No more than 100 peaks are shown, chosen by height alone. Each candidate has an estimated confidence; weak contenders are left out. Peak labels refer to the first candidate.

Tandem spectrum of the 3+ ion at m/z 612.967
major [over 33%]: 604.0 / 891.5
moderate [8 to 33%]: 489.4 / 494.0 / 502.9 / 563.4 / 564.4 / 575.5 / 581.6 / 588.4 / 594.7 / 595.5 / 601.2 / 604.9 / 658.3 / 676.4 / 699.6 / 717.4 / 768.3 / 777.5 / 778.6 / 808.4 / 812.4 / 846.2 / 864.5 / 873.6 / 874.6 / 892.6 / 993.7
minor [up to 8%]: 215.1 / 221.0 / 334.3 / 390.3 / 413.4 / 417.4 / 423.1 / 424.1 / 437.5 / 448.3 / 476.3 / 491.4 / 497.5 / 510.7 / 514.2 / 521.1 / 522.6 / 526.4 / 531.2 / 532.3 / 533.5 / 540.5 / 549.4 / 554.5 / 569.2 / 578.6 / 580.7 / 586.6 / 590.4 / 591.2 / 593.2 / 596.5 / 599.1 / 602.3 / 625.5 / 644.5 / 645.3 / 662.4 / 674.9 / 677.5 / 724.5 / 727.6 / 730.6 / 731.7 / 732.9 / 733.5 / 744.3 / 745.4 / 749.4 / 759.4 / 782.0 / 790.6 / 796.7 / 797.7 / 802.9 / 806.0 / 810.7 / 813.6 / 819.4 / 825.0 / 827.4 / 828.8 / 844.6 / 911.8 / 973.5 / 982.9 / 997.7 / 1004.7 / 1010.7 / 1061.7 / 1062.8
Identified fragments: y6 588.4; b16++ 846.2; y8 864.5; y7 717.4; y5 489.4; b6 658.3; y7-H2O 699.6; y9 993.7; y11-H2O++ 581.6; b9 973.5; b7 745.4; y4 390.3; b2 215.1
Match: TLEEGQSVEFEVVDGAK (very likely, 90%)
Modifications: none
Chemical formula: C79H125N19O31
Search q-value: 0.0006
Neutral mass: 1835.879 Da
Stretches of unproven order: T1-L2, E3-Q6, D14-A16

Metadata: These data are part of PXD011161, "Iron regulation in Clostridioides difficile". The sample under study is from Clostridioides difficile 050-P50-2011. Recorded for this sample: material: cells (cytoplasmic proteome); genotype: wild type; treatment: low iron; dose: 0.2 µM iron; time: exponential growth phase; medium: Clostridium difficile minimal medium (CDMM). Digestion was done with trypsin. Instrument: LTQ Orbitrap Elite, CID. The fragment scans are low resolution (about ±0.5 m/z).